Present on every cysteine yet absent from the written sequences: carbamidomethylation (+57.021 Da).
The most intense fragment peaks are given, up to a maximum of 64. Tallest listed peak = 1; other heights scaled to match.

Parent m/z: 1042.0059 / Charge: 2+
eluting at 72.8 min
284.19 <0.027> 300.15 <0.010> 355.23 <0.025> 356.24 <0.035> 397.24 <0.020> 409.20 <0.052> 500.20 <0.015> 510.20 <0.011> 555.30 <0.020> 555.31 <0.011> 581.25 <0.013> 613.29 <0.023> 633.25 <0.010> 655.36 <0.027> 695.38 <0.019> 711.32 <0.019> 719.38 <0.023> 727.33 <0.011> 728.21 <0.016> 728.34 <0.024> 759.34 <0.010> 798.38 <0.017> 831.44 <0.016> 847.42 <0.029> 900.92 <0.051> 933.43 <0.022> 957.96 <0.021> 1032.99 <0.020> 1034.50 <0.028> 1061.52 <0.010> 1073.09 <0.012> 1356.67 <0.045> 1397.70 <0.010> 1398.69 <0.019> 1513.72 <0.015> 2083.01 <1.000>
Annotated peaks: 409.20 = y3 +DFK; 613.29 = y5 +GF; 727.33 = y6 +N; 284.19 = b3 +AVI; 355.23 = b4 +A; 1356.67 = b13; 1032.99 = prec-18^2
Best candidate: AVIASEDATFLTHNGFDFK (confidence 90%)
Modified residues: none; Elemental formula: C95H139N23O30; Calculated monoisotopic mass: 2082.0058 Da; Error: -4.1 ppm; Explained intensity: 12%; Bond coverage: 5 of 18; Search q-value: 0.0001; From protein: Biosynthetic peptidoglycan transglycosylase (mtgA, A0A1M5TH98); Residues: 100-118; Measured neutral mass: 2081.997 Da; Order not shown by the fragments: A1-I3, S5-H13, G15-F16, D17-K19

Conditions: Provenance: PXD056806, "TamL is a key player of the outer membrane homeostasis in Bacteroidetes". The sample comes from Flavobacterium johnsoniae. Cleaved with trypsin. Mass spectrometer: timsTOF Pro.